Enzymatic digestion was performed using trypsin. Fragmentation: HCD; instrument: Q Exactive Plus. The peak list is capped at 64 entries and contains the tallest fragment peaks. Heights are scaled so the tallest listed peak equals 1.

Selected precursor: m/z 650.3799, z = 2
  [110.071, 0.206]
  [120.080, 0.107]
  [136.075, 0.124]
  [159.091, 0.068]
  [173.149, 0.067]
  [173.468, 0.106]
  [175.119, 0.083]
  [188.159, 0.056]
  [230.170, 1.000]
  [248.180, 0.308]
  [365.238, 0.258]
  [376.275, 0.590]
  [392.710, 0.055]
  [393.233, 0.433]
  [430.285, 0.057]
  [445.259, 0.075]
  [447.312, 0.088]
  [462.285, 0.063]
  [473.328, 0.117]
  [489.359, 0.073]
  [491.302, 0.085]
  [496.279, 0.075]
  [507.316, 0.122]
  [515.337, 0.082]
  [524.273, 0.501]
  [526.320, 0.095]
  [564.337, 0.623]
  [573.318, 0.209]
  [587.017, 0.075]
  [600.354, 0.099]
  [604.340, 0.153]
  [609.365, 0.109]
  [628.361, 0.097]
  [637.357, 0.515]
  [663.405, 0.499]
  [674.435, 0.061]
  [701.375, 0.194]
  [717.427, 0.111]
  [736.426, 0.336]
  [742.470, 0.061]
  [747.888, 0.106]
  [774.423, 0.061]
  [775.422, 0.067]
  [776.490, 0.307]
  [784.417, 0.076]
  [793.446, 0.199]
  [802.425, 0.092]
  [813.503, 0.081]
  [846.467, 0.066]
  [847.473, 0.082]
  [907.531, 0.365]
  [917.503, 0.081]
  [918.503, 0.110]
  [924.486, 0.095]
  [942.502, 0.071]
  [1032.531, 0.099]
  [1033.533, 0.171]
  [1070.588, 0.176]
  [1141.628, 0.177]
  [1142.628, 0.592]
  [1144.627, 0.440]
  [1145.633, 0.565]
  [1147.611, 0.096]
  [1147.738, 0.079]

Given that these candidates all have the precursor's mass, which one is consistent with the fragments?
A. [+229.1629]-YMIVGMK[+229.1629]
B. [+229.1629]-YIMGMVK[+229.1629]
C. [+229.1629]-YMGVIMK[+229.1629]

A = [+229.1629]-YMIVGMK[+229.1629].

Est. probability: 0.99
Annotation: 136.075 imm. Y, 230.170 whole tag, 365.238 a1, 376.275 y1, 393.233 b1, 496.279 a2, 507.316 y2, 524.273 b2, 564.337 y3, 609.365 a3, 637.357 b3, 663.405 y4, 736.426 b4, 776.490 y5, 793.446 b5, 907.531 y6, 924.486 b6